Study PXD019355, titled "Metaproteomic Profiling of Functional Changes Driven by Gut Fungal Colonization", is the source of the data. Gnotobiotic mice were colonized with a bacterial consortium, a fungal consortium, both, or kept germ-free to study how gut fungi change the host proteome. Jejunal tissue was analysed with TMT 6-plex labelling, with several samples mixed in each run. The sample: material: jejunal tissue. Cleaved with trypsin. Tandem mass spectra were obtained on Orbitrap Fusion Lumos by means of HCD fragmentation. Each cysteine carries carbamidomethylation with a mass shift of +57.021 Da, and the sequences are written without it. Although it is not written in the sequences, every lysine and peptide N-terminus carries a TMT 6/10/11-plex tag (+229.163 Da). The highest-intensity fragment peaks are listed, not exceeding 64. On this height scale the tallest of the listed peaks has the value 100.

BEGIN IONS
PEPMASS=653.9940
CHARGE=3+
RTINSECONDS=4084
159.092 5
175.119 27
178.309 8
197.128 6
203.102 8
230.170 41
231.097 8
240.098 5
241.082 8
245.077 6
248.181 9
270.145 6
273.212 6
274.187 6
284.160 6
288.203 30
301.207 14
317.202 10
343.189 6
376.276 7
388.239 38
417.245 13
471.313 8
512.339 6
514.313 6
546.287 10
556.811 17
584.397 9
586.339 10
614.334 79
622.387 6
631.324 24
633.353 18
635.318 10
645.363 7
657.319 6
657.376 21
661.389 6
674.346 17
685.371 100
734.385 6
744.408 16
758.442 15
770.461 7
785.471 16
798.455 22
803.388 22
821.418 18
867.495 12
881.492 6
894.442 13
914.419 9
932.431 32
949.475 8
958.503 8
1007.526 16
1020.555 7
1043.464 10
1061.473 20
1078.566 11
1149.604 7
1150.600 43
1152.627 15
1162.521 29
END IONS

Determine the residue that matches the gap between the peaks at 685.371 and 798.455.
The gap comes to 113.084. The residue that fits is leucine or isoleucine (L/I), residue mass 113.084.

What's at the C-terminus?
R = arginine.

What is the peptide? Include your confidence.
SAPEALTEEEQEELR
Assignment confidence: high, 99%

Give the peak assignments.
ion	m/z
y1	175.119
internal TE-CO	203.102
whole tag	230.170
internal TE	231.097
y2	288.203
b1	317.202
b2	388.239
y3	417.245
y4	546.287
a4	586.339
b4	614.334
y5-NH3	657.319
a5	657.376
y5	674.346
b5	685.371
a6	770.461
b6	798.455
y6	803.388
b7-H2O	881.492
y7-H2O	914.419
y7	932.431
y8-H2O	1043.464
y8	1061.473
y9	1162.521

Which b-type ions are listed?
b1, b2, b4, b5 and b6.